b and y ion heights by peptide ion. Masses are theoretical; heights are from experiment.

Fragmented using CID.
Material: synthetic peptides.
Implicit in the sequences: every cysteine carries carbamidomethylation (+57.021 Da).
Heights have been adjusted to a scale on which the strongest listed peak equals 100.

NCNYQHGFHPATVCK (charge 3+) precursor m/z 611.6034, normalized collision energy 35
  254.133:2 y4(2+)
  275.081:12 b2
  307.143:5 y2
  338.178:17 y6(2+)
  389.124:10 b3
  406.212:8 y3
  406.708:8 y7(2+)
  409.156:5 b6(2+)
  480.242:18 y8(2+)
  507.260:14 y4
  508.753:19 y9(2+)
  511.201:14 b8(2+)
  552.187:13 b4
  577.282:41 y10(2+)
  578.297:1 y5
  579.730:64 b9(2+)
  628.257:6 b10(2+)
  641.311:10 y11(2+)
  663.775:8 b11(2+)
  675.349:60 y6
  680.246:4 b5
  714.299:9 b12(2+)
  722.843:28 y12(2+)
  763.833:11 b13(2+)
  779.865:100 y13(2+)
  812.408:7 y7
  817.305:10 b6
  843.849:18 b14(2+)
  859.880:9 y14(2+)
  959.477:1 y8
  1016.498:3 y9
  1021.394:8 b8
  1153.557:2 y10
  1158.453:4 b9
  1444.679:1 y12

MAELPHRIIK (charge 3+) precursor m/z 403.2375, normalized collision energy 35
  147.113:1 y1
  187.144:1 y3(2+)
  203.085:18 b2
  260.197:1 y2
  265.195:1 y4(2+)
  332.127:2 b3
  333.724:6 y5(2+)
  340.165:15 b6(2+)
  373.281:3 y3
  382.250:11 y6(2+)
  418.216:1 b7(2+)
  438.793:4 y7(2+)
  445.212:1 b4
  474.758:3 b8(2+)
  503.314:30 y8(2+)
  531.300:4 b9(2+)
  538.832:100 y9(2+)
  542.264:1 b5
  666.441:1 y5
  679.323:1 b6
  763.494:1 y6
  835.424:1 b7
  876.578:1 y7
  948.508:1 b8

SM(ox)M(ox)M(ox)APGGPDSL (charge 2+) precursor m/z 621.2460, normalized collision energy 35
  219.134:1 y2
  235.075:1 b2
  334.161:1 y3
  382.110:1 b3
  431.214:4 y4
  488.235:6 y5
  529.146:11 b4
  545.257:3 y6
  600.183:100 b5
  642.309:96 y7
  697.235:3 b6
  713.346:11 y8
  754.257:4 b7
  811.278:5 b8
  860.382:1 y9
  1007.417:1 y10
  1023.358:3 b10
  1110.390:1 b11
  1154.453:1 y11

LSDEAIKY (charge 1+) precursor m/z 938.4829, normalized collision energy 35
  310.176:23 y2
  316.150:24 b3
  423.260:16 y3
  445.193:7 b4
  494.297:13 y4
  516.230:100 b5
  623.340:25 y5
  629.314:95 b6
  738.367:11 y6
  757.409:19 b7
  825.399:3 y7

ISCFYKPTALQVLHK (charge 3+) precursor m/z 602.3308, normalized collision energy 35
  199.132:1 y3(2+)
  201.123:7 b2
  284.172:4 y2
  312.695:1 y5(2+)
  361.154:4 b3
  369.237:4 y6(2+)
  397.256:7 y3
  400.194:1 b6(2+)
  404.756:2 y7(2+)
  448.720:1 b7(2+)
  455.279:1 y8(2+)
  496.324:11 y4
  499.244:1 b8(2+)
  503.806:9 y9(2+)
  508.222:5 b4
  534.763:2 b9(2+)
  567.853:8 y10(2+)
  591.305:6 b10(2+)
  624.383:13 y5
  649.385:28 y11(2+)
  655.334:4 b11(2+)
  671.286:5 b5
  704.868:3 b12(2+)
  722.919:53 y12(2+)
  737.467:7 y6
  761.410:2 b13(2+)
  799.381:4 b6
  802.935:100 y13(2+)
  808.504:3 y7
  829.940:13 b14(2+)
  846.451:84 y14(2+)
  896.433:1 b7
  909.552:3 y8
  997.481:1 b8
  1006.604:11 y9
  1068.518:5 b9
  1134.699:1 y10
  1181.602:1 b10
  1297.763:1 y11
  1309.661:1 b11
  1408.729:1 b12
  1521.813:1 b13